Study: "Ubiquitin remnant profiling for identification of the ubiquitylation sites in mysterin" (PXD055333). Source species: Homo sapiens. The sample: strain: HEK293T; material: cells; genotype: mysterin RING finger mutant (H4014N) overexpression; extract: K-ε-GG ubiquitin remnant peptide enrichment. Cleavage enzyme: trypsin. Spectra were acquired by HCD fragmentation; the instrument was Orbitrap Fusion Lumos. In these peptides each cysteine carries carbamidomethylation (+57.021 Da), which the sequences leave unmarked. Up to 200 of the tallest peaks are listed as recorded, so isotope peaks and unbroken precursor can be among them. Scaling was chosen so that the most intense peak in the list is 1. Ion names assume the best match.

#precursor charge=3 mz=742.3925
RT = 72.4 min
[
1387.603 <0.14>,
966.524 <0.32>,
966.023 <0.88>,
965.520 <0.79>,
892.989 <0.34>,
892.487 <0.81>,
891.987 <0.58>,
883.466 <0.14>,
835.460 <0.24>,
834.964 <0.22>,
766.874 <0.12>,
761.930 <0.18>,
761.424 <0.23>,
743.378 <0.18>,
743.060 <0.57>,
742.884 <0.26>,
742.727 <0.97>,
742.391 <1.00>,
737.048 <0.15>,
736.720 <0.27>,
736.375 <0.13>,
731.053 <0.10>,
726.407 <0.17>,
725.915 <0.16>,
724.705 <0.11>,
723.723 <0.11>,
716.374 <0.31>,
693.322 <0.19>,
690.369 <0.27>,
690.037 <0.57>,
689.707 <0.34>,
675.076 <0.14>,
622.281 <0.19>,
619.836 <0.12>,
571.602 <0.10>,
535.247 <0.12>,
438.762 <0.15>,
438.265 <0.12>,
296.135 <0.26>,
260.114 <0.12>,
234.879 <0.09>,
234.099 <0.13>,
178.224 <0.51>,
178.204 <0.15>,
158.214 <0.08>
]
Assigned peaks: 438.265 y7++, 619.836 y10++ +FTD, 725.915 y12++ +IV, 761.424 y13++ +A, 834.964 y14++ +F, 891.987 y15++ +N, 965.520 y16++ +F, 689.707 y17+++ +H, 296.135 b3 +GTH, 883.466 y15-NH3++, 736.720 prec-NH3+++, 742.391 prec+++, 690.037 y17+++ isotope, 690.369 y17+++ 2nd isotope, 737.048 prec-NH3+++ isotope, 742.727 prec+++ isotope, 743.060 prec+++ 2nd isotope, 761.930 y13++ isotope, 835.460 y14++ isotope, 892.487 y15++ isotope, 892.989 y15++ 2nd isotope, 966.023 y16++ isotope, 966.524 y16++ 2nd isotope
Sequence: GTHFNFAIVFTDVKRPGYR
Reliability: 90%
Modifications: none
Molecular formula: C104H153N29O26
Theoretical neutral mass: 2224.1542 Da
Mass error: +0.7 ppm
Bond coverage: 8 of 18
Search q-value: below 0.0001
Protein match: Histone deacetylase complex subunit SAP18 (SAP18, O00422)
Protein's organism: Homo sapiens
Order taken from the database: G1-T2, I8-V9, F10-D12, V13-R19